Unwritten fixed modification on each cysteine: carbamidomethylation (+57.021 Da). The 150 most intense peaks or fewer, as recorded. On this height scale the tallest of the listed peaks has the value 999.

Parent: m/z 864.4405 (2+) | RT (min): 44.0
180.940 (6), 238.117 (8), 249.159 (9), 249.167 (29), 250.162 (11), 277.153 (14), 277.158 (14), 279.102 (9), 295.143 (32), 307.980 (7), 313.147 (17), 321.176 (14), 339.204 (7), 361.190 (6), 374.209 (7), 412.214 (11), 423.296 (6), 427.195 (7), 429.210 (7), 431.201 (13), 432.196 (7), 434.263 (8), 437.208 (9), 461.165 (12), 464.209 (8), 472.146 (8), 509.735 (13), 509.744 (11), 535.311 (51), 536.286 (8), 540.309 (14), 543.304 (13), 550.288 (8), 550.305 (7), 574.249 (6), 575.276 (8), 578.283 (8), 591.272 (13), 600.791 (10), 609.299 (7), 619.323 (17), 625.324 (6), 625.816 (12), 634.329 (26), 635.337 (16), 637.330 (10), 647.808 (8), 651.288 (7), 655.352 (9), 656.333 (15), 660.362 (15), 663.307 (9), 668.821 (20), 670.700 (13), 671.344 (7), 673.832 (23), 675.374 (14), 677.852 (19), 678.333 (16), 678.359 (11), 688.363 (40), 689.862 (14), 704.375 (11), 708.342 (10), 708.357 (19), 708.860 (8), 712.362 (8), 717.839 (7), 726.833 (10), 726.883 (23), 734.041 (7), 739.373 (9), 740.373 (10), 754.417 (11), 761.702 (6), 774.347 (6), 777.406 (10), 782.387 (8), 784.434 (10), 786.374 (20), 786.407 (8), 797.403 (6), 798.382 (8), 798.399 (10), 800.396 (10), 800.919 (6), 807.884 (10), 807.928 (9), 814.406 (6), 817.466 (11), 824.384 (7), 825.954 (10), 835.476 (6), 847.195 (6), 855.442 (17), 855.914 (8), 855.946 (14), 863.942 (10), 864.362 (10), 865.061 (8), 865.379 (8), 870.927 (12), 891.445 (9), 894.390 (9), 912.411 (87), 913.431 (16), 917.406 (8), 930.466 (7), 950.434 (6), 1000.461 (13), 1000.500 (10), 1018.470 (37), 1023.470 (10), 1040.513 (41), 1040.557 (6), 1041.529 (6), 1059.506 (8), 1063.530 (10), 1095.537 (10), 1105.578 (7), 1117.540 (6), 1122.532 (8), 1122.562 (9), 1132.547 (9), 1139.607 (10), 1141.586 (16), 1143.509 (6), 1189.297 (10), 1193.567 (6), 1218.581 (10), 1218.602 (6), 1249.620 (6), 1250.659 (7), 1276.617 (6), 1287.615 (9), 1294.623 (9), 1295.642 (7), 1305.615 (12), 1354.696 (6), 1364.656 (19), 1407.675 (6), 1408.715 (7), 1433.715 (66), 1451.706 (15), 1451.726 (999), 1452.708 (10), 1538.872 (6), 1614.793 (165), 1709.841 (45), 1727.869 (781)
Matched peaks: {"321.18": "y_3 +SSK", "434.26": "y_4 +I", "535.31": "y_5 +T", "797.40": "y_7 +MM", "912.41": "y_8 +D", "1040.51": "y_9 +K", "634.33": "y_11^2 +QV", "1354.70": "y_12 +S", "677.85": "y_12^2", "1451.73": "y_13 +P", "1614.79": "y_14 +Y", "807.88": "y_14^2", "277.15": "b_2 +IY", "374.21": "b_3 +P", "688.36": "b_6 +SQV", "1193.57": "b_10", "1294.62": "b_11 +T", "647.81": "b_11^2", "894.39": "y_8-18", "1023.47": "y_9-17", "1122.56": "y_10-17", "1249.62": "y_11-18", "625.32": "y_11-18^2", "625.82": "y_11-17^2", "668.82": "y_12-18^2", "1433.72": "y_13-18", "671.34": "b_6-17", "1276.62": "b_11-18", "739.37": "b_13-17^2", "782.39": "b_14-18^2", "249.16": "a_2", "855.44": "precursor-18^2", "855.91": "precursor-17^2", "1727.87": "precursor", "678.36": "y_12^2 isotope", "855.95": "precursor-18^2 isotope"}
Peptide: IYPSQVKDMMTISSK, probability 99%
Modifications: none; Chemical formula: C75H126N18O24S2; Precursor error: +1.8 ppm; Explained intensity: 67%; Cleavages seen: 10 of 14; Measured neutral mass: 1726.866 Da; Order not fixed by the main ion series: Q5-V6, S13-K15

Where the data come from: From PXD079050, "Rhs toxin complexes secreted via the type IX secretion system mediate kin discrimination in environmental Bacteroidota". The sample material stems from Chryseobacterium nematophagum. Experimental condition: material: culture supernatant (secreted proteins); genotype: wild type; time: overnight culture; extract: TCA precipitation. Proteolysis: trypsin. The data come from timsTOF HT.